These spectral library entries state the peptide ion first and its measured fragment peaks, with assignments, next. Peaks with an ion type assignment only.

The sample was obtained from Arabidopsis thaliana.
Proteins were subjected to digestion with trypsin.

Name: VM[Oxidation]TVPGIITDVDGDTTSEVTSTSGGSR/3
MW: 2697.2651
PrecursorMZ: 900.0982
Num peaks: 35
175.119 5 y_1
217.082 6 internal TD
247.111 26 b_2
268.165 11 internal PGI
330.147 40 b_3-H2O
348.158 33 b_3
376.194 16 y_4
381.247 7 internal PGII
419.231 13 a_4
429.216 44 b_4-H2O
447.226 37 b_4
463.225 26 y_5
564.274 23 y_6
597.324 21 internal PGIITD
651.304 61 y_7
714.386 35 b_7
734.341 5 y_8-H2O
752.352 100 y_8
809.457 8 b_8-H2O
827.475 14 b_8
851.421 58 y_9
980.461 34 y_10
1043.546 6 b_10
1067.497 66 y_11
1117.519 22 y_23-H2O 2+
1126.525 30 y_23 2+
1150.535 8 y_12-H2O
1168.546 43 y_12
1269.588 25 y_13
1423.614 6 y_15-H2O
1441.635 28 y_15
1556.666 45 y_16
1655.733 9 y_17
1770.768 10 y_18
1871.811 12 y_19
How sure: firm

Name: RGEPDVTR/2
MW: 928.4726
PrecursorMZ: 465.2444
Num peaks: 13
158.093 12 y_1-NH3
175.119 38 y_1
259.139 16 y_2-NH3
315.178 6 a_3
343.172 24 b_3
375.236 63 y_3
456.732 100 parent-NH3 2+
538.229 15 b_5-NH3
555.252 88 b_5
587.314 34 y_5
654.321 20 b_6
755.369 21 b_7
773.386 31 y_7
How sure: firm

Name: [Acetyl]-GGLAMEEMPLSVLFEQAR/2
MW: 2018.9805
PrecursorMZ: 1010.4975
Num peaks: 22
175.118 2 y_1
242.148 6 a_3
246.153 2 y_2
261.089 4 internal ME
270.142 28 b_3
332.126 4 internal AME
341.179 57 b_4
374.212 4 y_3
390.129 10 internal MEE
461.167 5 internal AMEE
472.218 19 b_5
503.254 7 y_4
601.261 14 b_6
650.322 7 y_5
730.302 13 b_7
763.403 14 y_6
862.467 3 y_7
949.506 8 y_8
1159.638 100 y_10
1290.677 25 y_11
1419.715 26 y_12
1548.760 24 y_13
How sure: firm